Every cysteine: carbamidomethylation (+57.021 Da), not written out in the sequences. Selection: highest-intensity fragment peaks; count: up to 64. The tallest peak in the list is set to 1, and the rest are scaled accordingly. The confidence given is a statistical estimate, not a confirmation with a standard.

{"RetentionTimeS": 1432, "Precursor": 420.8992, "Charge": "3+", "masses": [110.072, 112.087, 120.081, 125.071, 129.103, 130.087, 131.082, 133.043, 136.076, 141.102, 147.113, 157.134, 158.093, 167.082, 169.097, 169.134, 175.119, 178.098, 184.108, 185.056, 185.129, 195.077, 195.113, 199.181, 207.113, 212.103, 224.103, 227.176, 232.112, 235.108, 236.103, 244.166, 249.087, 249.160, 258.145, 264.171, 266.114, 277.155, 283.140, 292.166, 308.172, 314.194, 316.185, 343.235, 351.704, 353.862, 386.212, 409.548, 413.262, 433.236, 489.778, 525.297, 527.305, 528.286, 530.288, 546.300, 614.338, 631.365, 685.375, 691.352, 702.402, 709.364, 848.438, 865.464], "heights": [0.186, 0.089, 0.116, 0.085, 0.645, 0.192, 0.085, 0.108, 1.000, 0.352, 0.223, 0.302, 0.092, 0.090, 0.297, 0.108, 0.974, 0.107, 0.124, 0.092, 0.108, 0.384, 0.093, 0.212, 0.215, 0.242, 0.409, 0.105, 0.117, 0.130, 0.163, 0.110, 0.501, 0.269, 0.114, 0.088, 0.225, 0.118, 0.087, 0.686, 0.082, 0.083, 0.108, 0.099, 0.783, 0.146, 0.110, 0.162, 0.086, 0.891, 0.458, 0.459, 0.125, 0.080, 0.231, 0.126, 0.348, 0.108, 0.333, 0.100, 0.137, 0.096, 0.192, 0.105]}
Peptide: NPALYASNVRR
Confidence in the match: 0.99
Other contenders: none found
Calculated mass: 1259.6735 Da
Share of listed intensity explained: 61%
Precursor neutral mass: 1259.676 Da
Order taken from the database: N1-P2, S7-R10
Annotated peaks:
112.087  immonium R-NH3
136.076  immonium Y
141.102  int. PA-CO
157.134  int. AL-CO
158.093  y(1)-NH3
169.097  int. PA
175.119  y(1)
184.108  a(2)
185.129  int. AL
195.077  b(2)-NH3
207.113  int. YA-CO
212.103  b(2)
235.108  int. YA
249.160  int. LY-CO
266.114  b(3)-NH3
277.155  int. LY
283.140  b(3)
314.194  y(2)-NH3
316.185  y(5)++
351.704  y(6)++
413.262  y(3)-NH3
433.236  y(7)++
489.778  y(8)++
525.297  y(9)++
527.305  y(4)-NH3
614.338  y(5)-NH3
631.365  y(5)
685.375  y(6)-NH3
702.402  y(6)
848.438  y(7)-NH3
865.464  y(7)

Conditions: The biological material was derived from Mus musculus. Recorded for this sample: strain: C57BL/6J; material: isolated lung alveolar type 2 cells; genotype: Sftpc I73T knock-in with Emc3 deletion in AT2 cells (I73T/CreERT;Emc3 flox/flox). Proteins were proteolysed with trypsin. Fragmentation by HCD; spectra measured on Q Exactive HF.